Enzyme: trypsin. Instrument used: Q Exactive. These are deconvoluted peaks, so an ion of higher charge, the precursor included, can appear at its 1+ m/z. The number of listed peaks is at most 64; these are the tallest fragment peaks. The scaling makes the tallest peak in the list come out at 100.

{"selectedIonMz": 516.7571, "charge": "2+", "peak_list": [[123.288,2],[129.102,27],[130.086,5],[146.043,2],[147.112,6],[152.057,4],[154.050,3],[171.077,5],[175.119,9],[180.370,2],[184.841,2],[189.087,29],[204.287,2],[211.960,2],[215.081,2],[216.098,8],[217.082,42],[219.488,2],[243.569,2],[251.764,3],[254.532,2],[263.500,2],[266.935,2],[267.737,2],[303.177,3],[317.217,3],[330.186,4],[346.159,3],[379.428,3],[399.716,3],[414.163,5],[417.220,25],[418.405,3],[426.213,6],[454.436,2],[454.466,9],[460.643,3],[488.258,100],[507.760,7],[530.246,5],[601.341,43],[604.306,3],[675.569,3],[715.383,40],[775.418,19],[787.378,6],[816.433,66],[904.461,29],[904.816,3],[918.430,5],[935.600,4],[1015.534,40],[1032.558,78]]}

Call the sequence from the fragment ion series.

Precursor: m/z 516.7571; charge: 2+; neutral mass: 1031.500 Da.

y ions: C-terminus first, starting mass water plus a proton (19.018):
y1 175.119: +156.101 = R
y2 303.177: +128.058 = Q
y3 417.220: +114.043 = N
y4 488.258: +71.038 = A
y5 601.341: +113.083 = L/I
y6 715.383: +114.042 = N
y7 816.433: +101.050 = T
From the final y ion to the whole peptide (MH+): 216.07 = a mass that would fit C + L/I, or D + T, or E + S

Combined: (216.07 Da)TNLANQR. These steps give only the mass of each gap. L stands for leucine or isoleucine, which have the same mass.

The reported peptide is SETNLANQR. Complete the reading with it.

216.07: SE, 216.075 by calculation
The peptide's calculated mass is 1031.500 Da.

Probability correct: 0.99
Fragment matches:
- y1, 175.119
- a2, 189.087
- internal-TN, 216.098
- b2, 217.082
- y2, 303.177
- y7-18^2, 399.716
- b4-18, 414.163
- y3, 417.220
- y4, 488.258
- y5, 601.341
- y6, 715.383
- y7, 816.433